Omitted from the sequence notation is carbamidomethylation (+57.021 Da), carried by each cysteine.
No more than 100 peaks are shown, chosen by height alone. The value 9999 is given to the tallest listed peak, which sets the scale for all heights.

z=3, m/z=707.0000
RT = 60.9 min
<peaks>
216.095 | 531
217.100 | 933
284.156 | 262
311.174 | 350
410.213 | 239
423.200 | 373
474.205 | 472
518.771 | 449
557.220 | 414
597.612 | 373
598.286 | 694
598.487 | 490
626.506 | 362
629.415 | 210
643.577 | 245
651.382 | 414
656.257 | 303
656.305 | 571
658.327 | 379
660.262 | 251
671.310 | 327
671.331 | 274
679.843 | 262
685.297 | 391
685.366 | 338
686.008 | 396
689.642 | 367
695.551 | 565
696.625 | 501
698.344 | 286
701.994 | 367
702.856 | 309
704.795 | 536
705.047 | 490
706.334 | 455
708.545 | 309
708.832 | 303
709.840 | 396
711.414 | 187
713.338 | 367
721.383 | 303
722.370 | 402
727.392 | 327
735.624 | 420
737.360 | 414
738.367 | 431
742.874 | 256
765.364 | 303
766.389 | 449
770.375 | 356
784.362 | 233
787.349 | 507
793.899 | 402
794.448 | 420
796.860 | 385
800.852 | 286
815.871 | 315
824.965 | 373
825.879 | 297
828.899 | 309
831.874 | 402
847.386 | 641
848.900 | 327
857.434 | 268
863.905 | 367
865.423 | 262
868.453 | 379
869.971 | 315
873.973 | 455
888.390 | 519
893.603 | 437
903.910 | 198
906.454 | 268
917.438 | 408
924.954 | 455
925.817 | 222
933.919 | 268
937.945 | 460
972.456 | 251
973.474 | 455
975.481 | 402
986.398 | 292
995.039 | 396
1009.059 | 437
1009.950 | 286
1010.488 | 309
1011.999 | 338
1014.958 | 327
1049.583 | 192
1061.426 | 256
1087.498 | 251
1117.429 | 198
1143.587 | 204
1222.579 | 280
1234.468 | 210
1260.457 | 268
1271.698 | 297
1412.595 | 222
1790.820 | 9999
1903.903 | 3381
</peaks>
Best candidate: TNLPTAIHADVDWNM(+15.99)YNK (90%)
PTMs: oxidation on M15
Formula: C93H139N25O30S
Mass error: -2.8 ppm
Share of listed intensity explained: 35%
Bonds covered: 7 of 17
Protein match: Thrombospondin type 3 repeat-containing protein (SAMN05444388_10561, A0A1M5NM96)
Residues: 343-360
Residues the ladder does not order: T1-N2, A6-I7, H8-V11, D12-W13, N14-K18
Assigned peaks: 685.30 is y(5), 986.40 is y(7), 704.80 is y(11)++, 796.86 is y(13)++, 847.39 is y(14)++, 1790.82 is y(15), 597.61 is y(15)+++, 1903.90 is y(16), 216.10 is b(2), 311.17 is b(3)-H2O, 423.20 is internal HADV

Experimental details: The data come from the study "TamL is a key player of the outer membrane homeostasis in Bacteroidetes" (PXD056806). Organism(s): Flavobacterium johnsoniae. Peptides were produced with trypsin as the protease. MS used: timsTOF Pro.